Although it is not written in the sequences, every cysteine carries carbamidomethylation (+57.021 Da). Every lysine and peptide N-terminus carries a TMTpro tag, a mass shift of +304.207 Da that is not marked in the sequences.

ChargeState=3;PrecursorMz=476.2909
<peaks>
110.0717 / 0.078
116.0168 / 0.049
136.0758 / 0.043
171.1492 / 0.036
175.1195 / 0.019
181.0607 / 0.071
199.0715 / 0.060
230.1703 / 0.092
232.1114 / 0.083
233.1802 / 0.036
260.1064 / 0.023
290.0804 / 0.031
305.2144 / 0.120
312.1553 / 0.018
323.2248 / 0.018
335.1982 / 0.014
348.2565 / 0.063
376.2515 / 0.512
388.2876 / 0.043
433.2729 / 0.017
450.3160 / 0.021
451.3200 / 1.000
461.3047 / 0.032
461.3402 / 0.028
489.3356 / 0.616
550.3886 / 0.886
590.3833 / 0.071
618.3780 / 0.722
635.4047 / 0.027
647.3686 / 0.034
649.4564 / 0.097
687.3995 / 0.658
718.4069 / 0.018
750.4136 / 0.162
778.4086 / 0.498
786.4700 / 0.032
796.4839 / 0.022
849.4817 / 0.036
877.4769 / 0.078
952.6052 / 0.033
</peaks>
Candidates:
1. ALECVVK (prob. 99%)
Elemental formula: C51[13C]14H113N11[15N]4O17S | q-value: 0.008 | Organism: Python bivittatus | Stretches of unproven order: none
Assigned peaks:
y1	451.3200
y2	550.3886
b3	618.3780
b2	489.3356
b1	376.2515
b4	778.4086
a4	750.4136
tag ion	305.2144
y3	649.4564
int. CV-28	232.1114
b5	877.4769
a3	590.3833
a1	348.2565
a5	849.4817
int. EC	290.0804
a2	461.3402
int. CV	260.1064

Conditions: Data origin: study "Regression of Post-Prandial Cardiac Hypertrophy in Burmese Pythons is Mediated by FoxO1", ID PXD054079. Biological source: Python bivittatus. For digestion, trypsin was used. Acquisition instrument: Q Exactive HF-X. The software merged each recognised isotope cluster into one peak at charge 1.